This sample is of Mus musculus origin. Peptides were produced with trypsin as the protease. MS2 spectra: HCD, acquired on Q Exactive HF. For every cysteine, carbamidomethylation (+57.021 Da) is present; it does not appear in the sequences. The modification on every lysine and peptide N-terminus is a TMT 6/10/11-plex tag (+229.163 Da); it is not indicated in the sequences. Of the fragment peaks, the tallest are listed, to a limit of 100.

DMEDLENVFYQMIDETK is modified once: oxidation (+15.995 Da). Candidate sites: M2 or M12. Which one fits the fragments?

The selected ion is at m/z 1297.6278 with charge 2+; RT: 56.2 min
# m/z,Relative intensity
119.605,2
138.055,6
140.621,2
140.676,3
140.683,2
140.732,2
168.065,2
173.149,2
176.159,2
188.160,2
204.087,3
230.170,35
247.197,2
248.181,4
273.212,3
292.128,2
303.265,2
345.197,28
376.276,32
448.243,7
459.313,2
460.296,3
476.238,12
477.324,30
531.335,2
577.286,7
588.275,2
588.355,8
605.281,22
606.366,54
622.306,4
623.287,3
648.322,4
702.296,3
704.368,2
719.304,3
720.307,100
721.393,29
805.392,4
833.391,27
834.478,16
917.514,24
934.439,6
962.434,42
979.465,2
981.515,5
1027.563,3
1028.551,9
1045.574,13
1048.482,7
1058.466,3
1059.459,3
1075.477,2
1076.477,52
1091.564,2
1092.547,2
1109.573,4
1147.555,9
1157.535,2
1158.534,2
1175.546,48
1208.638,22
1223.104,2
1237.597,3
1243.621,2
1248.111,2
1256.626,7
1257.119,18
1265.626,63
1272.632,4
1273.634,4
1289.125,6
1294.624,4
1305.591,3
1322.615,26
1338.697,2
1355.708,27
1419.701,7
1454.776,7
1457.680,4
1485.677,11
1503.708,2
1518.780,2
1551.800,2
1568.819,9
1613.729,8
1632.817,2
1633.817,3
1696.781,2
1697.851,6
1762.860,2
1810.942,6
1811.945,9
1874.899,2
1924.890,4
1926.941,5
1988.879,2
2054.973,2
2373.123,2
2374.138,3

On the basis of b_4 at 720.307, b_7 at 1076.477 and b_8 at 1175.546, the site that fits is M12, not M2. The site is M12: DMEDLENVFYQM[+15.9949]IDETK.

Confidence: secure
Identified fragments: y_1 = 376.28 | y_2 = 477.32 | y_3 = 606.37 | y_4 = 721.39 | y_5 = 834.48 | y_6 = 981.52 | y_7 = 1109.57 | y_8 = 1272.63 | y_9 = 1419.70 | y_10 = 1518.78 | y_11 = 1632.82 | b_1 = 345.20 | b_2 = 476.24 | b_3 = 605.28 | b_4 = 720.31 | b_5 = 833.39 | b_6 = 962.43 | b_7 = 1076.48 | b_8 = 1175.55 | b_9 = 1322.62 | b_10 = 1485.68 | b_11 = 1613.73 | b_14 = 1988.88 | y_2-H2O = 459.31 | y_2-NH3 = 460.30 | y_3-H2O = 588.36 | y_4-NH3 = 704.37 | y_6-CH4SO = 917.51 | y_7-CH4SO = 1045.57 | y_7-H2O = 1091.56 | y_7-NH3 = 1092.55 | y_8-CH4SO = 1208.64 | y_9-CH4SO = 1355.71 | y_10-CH4SO = 1454.78 | y_11-CH4SO = 1568.82 | y_12-CH4SO = 1697.85 | y_13-CH4SO = 1810.94 | b_4-H2O = 702.30 | b_7-H2O = 1058.47 | b_7-NH3 = 1059.46 | b_8-H2O = 1157.54 | b_9-NH3 = 1305.59 | b_12-CH4SO = 1696.78 | b_14-CH4SO = 1924.89 | a_2 = 448.24 | a_3 = 577.29 | a_5 = 805.39 | a_6 = 934.44 | a_7 = 1048.48 | a_8 = 1147.56 | a_9 = 1294.62 | a_10 = 1457.68 | parent-CH4SO²⁺ = 1265.63 | int YQ = 292.13 | cleaved tag = 230.17 | b_8-H2O isotope = 1158.53 | y_8 isotope = 1273.63 | y_11 isotope = 1633.82 | y_13-CH4SO isotope = 1811.95